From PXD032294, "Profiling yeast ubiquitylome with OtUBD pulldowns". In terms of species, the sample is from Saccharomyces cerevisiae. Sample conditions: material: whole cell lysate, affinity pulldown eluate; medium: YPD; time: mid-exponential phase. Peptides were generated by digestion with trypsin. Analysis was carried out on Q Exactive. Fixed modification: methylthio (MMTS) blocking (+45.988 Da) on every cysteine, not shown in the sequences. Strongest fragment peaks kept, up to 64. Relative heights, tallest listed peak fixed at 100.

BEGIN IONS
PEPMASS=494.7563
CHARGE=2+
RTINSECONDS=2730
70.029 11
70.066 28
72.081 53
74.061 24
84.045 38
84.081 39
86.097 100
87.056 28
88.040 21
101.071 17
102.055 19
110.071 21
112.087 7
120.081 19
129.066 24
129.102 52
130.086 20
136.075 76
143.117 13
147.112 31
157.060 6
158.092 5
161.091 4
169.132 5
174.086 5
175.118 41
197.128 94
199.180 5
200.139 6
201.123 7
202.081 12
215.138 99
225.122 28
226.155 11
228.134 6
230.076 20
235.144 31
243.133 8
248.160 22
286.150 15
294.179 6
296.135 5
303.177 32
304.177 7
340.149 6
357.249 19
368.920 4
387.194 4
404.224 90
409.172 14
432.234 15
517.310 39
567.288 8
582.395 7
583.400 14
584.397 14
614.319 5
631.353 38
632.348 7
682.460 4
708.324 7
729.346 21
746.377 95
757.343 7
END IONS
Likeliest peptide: EIDNLTQR - high
Modifications: none
Bond coverage: 6 of 7
Protein: Protein CASP (COY1, P34237)
Fragment ions: imm. T (74.061) | imm. E-H2O (84.045) | imm. L/I (86.097) | imm. N (87.056) | imm. D (88.040) | imm. Q (101.071) | a1 (102.055) | imm. R-NH3 (112.087) | y1-NH3 (158.092) | y1 (175.118) | int. NL-CO (200.139) | int. DN-CO (202.081) | a2 (215.138) | b2-H2O (225.122) | int. NL (228.134) | int. DN (230.076) | b2 (243.133) | y2-NH3 (286.150) | y2 (303.177) | b3-H2O (340.149) | y3-NH3 (387.194) | y3 (404.224) | y4 (517.310) | y5-NH3 (614.319) | y5 (631.353) | y6-NH3 (729.346) | y6 (746.377)